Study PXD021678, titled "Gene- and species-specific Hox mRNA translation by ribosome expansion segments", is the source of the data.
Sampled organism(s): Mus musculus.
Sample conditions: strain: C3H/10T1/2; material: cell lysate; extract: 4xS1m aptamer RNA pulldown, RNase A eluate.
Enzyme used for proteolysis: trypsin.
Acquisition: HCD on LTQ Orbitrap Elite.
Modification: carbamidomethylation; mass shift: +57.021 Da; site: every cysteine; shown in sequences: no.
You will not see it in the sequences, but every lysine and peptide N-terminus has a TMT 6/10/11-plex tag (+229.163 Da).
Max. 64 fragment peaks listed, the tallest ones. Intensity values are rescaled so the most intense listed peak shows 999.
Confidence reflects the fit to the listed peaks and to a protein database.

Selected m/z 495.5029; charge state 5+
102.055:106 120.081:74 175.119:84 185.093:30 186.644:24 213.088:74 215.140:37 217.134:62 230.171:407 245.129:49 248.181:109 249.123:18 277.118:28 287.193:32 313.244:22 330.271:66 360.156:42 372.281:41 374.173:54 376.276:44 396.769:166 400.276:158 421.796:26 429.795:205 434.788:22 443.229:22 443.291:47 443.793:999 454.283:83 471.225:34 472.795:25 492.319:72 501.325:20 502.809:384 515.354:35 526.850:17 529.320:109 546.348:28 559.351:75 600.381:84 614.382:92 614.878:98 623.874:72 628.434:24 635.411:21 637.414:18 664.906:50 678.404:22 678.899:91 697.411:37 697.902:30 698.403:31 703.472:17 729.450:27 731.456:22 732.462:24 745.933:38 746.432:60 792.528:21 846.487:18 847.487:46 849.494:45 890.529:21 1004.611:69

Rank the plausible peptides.
GIEKPPFELPDFIKR [firm, 99%]

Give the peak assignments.
102.055 -> imm. E | 120.081 -> imm. F | 175.119 -> y1 | 185.093 -> internal-PD-28 | 213.088 -> internal-PD | 217.134 -> internal-PF-28 | 230.171 -> intact tag | 245.129 -> internal-PF | 249.123 -> internal-FE-28 | 277.118 -> internal-FE | 287.193 -> b1 | 360.156 -> internal-PDF | 372.281 -> a2 | 374.173 -> internal-PFE | 396.769 -> y4(2+) | 400.276 -> b2 | 434.788 -> b4-18(2+) | 443.793 -> b4(2+) | 454.283 -> y5(2+) | 471.225 -> internal-PPFE | 492.319 -> b5(2+) | 501.325 -> a3 | 502.809 -> y6(2+) | 515.354 -> y2-17 | 529.320 -> b3 | 559.351 -> y7(2+) | 614.382 -> b7(2+) | 623.874 -> y8(2+) | 628.434 -> y3-17 | 678.899 -> b8(2+) | 697.411 -> y9(2+) | 745.933 -> y10(2+) | 746.432 -> y10(2+) isotope | 792.528 -> y4 | 890.529 -> y5-17 | 1004.611 -> y6